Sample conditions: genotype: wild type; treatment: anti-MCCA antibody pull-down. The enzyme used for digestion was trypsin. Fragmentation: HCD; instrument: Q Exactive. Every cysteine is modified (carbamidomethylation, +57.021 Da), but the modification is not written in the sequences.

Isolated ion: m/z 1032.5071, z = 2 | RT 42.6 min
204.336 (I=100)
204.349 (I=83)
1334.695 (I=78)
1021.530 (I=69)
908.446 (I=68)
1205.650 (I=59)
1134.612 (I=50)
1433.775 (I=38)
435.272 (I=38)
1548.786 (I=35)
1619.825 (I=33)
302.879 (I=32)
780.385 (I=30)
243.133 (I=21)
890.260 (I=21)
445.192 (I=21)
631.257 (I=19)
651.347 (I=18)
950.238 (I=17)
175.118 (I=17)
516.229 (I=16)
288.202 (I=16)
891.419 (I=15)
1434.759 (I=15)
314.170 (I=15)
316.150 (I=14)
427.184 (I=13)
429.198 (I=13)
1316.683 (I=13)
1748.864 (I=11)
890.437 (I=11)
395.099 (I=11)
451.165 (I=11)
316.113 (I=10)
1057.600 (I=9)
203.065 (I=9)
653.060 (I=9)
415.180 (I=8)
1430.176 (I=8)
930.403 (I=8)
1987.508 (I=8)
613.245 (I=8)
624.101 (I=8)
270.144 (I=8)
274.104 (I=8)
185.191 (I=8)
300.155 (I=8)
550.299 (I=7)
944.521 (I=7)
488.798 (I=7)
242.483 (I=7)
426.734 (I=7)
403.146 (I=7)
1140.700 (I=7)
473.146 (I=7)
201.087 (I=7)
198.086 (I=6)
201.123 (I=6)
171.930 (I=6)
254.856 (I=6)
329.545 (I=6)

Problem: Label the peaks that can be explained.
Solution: y1 at 175.12, int EA at 201.09, b2 at 203.07, int LE at 243.13, y2 at 288.20, int VEA at 300.16, int LEA at 314.17, int EAN[+0.9840] at 316.11, b3 at 316.15, int EAN[+0.9840]V at 415.18, b4-H2O at 427.18, int DLEA at 429.20, y3 at 435.27, b4 at 445.19, b5 at 516.23, y4 at 550.30, b6-H2O at 613.25, b6 at 631.26, y5 at 651.35, y6 at 780.39, y7-H2O at 890.44, y7-NH3 at 891.42, y7 at 908.45, b9 at 930.40, y8 at 1021.53, y9 at 1134.61, y10 at 1205.65, y11-H2O at 1316.68, y11 at 1334.70, y12 at 1433.78, y13 at 1548.79, y14 at 1619.83, y15 at 1748.86

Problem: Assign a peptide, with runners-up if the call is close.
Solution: SDLEAN[+0.9840]VEALIQETDFLR, 99%

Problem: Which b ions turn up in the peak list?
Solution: b2, b3, b4, b5, b6 and b9.